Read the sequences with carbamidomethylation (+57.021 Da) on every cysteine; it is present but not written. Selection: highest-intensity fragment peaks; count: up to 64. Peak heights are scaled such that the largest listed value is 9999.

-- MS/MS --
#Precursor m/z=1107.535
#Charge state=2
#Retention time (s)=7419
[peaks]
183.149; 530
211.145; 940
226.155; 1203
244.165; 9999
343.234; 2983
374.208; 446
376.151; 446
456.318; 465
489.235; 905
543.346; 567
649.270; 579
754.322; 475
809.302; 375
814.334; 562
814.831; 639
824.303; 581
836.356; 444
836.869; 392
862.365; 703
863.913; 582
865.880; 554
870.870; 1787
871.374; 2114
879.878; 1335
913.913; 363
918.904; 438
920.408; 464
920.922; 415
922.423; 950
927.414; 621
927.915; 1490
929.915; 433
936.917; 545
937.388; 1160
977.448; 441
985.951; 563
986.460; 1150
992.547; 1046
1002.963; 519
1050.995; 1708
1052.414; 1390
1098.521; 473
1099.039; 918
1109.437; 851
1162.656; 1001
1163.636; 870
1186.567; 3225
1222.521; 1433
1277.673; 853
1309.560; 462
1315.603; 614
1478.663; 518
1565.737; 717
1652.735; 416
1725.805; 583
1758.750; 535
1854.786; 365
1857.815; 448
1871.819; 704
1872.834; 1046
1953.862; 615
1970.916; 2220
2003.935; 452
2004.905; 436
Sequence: IPYDCCKDGISNTFSIVPK - confident
Formula: C97H152N24O31S2; Theoretical neutral mass: 2213.0497 Da; Bond coverage: 15 of 18; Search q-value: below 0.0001; Source protein: Formate acetyltransferase (pflB, Q99WZ7); Protein positions: 649-667; Organism: Staphylococcus aureus; Measured neutral mass: 2213.055 Da; Order not fixed by the main ion series: N12-F14, P18-K19
Labelled peaks: 244.165 (y_2); 343.234 (y_3); 456.318 (y_4); 543.346 (y_5); 992.547 (y_9); 1162.656 (y_11); 1277.673 (y_12); 1725.805 (y_15); 920.922 (y_16^2); 2003.935 (y_17); 1050.995 (y_18^2); 211.145 (b_2); 374.208 (b_3); 489.235 (b_4); 649.270 (b_5); 809.302 (b_6); 937.388 (b_7); 1052.414 (b_8); 1109.437 (b_9); 1222.521 (b_10); 1309.560 (b_11); 836.356 (b_14^2); 1758.750 (b_15); 879.878 (b_15^2); 1871.819 (b_16); 1970.916 (b_17); 985.951 (b_17^2); 226.155 (y_2-H2O); 754.322 (b_13-NH3^2); 870.870 (b_15-H2O^2); 871.374 (b_15-NH3^2); 1854.786 (b_16-NH3); 927.414 (b_16-H2O^2); 927.915 (b_16-NH3^2); 1953.862 (b_17-NH3); 977.448 (b_17-NH3^2); 183.149 (a_2); 1098.521 (precursor-H2O^2); 1099.039 (precursor-NH3^2); 376.151 (internal-PYD); 824.303 (internal-PYDCCK); 986.460 (b_17^2+i); 1872.834 (b_16+i)

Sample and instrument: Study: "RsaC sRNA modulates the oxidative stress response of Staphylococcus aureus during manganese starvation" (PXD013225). Taxonomy: Staphylococcus aureus. Experimental condition: material: cytoplasmic proteins; method: label-free nanoLC-MS/MS. Proteins were subjected to digestion with trypsin.